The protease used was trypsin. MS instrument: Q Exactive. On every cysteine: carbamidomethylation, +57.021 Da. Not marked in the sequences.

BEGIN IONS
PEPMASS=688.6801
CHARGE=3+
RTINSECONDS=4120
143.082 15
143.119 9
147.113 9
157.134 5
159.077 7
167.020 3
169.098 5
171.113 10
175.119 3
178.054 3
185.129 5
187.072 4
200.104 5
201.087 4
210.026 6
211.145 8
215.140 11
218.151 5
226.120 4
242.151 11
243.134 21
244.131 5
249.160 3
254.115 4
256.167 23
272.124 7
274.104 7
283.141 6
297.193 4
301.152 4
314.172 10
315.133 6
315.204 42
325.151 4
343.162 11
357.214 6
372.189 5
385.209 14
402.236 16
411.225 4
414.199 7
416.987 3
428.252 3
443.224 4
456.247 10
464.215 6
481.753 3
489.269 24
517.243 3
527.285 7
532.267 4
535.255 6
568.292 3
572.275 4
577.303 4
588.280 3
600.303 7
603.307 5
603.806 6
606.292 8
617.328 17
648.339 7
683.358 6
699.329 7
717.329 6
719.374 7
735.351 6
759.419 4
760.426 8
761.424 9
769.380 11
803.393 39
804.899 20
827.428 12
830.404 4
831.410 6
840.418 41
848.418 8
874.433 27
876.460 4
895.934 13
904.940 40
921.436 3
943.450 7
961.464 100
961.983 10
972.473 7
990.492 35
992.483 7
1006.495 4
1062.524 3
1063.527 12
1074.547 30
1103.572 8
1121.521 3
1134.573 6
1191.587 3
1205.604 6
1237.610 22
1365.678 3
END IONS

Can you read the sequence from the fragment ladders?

The precursor is at m/z 688.6801, its charge is 3+, and its neutral mass is 2063.018 Da.

y ions, from the C-terminus, starting at water plus a proton (19.018):
y1 147.113: +128.095 = K
y2 218.151: +71.038 = A
y3 315.204: +97.053 = P
y4 402.236: +87.032 = S
y5 489.269: +87.033 = S
y6 617.328: +128.059 = Q
y? 803.393: +186.065 = perhaps W, or A + D, or E + G (order unknown)
y? 874.433: +71.040 = A
y? 961.464: +87.031 = S
y? 1074.547: +113.083 = L/I
y? 1237.610: +163.063 = Y
MH+ exceeds the last y ion by 826.42, corresponding to unidentified residues

Stepping through the b ions from the N-terminus, beginning from a proton (1.007):
b2 143.082: +142.075 = maybe A + A
b3 256.167: +113.085 = L/I
b4 385.209: +129.042 = E
b5 456.247: +71.038 = A
b6 527.285: +71.038 = A
b8 699.329: +172.044 = perhaps D + G (order unknown)
b9 827.428: +128.099 = K
b10 990.492: +163.064 = Y
b11 1103.572: +113.080 = L/I

So far the sequence reads {142.075}LEAA{172.044}KYLSA{186.065}QSSPAK, with masses in place of the unread parts. Leu and Ile weigh the same, so both are written L.

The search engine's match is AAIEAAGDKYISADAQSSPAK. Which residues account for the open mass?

142.075: AA, 142.074 by calculation
172.044: GD, 172.048 by calculation
186.065: DA, 186.064 by calculation
The peptide's calculated mass is 2063.017 Da.

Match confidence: very high
Ions assigned:
y1+ +K 147.11
y2+ +A 218.15
y3+ +P 315.20
y4+ +S 402.24
y5+ +S 489.27
y6+ +Q 617.33
y8+ +DA 803.39
y9+ +A 874.43
y10+ +S 961.46
y11+ +I 1074.55
y12+ +Y 1237.61
y13++ +K 683.36
y15++ +GD 769.38
y16++ +A 804.90
y17++ +A 840.42
y18++ +E 904.94
b2+ +AA 143.08
b3+ +I 256.17
b4+ +E 385.21
b5+ +A 456.25
b6+ +A 527.29
b8+ +GD 699.33
b9+ +K 827.43
b10+ +Y 990.49
b11+ +I 1103.57
y3-H2O+ 297.19
y6-NH3+ 600.30
y10-H2O+ 943.45
y17-H2O++ 831.41
y18-H2O++ 895.93
b10-H2O+ 972.47
a4+ 357.21
a5+ 428.25
int AI-CO 157.13
int SA 159.08
int PA 169.10
int AI 185.13
int AD 187.07
int AQ 200.10
int EA 201.09
int IE-CO 215.14
int IE 243.13
int DK 244.13
int EAA-H2O 254.12
int EAA 272.12
int SAD 274.10
int GDK 301.15
int AIE 314.17
int DAQ 315.13
int SSPA 343.16
int AGDK 372.19
int GDKY 464.22